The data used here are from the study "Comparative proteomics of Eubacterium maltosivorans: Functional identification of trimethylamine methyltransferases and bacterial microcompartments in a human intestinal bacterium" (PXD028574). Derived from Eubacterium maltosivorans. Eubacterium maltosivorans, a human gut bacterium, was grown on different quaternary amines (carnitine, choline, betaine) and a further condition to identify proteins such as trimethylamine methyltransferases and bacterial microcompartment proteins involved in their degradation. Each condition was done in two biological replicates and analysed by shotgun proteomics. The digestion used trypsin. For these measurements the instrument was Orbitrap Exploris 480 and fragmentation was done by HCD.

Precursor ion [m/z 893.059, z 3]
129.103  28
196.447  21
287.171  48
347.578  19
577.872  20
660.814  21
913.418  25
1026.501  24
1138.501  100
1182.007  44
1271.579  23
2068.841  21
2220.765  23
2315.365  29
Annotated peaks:
y1-H2O 129.103
y8 913.418
y9 1026.501
y21(2+) 1182.007
y12 1271.579
Top candidate: GSGLSPEFNWSEDGGMLDSSKDAYK, probability 60%
Observed mass: 2676.155 Da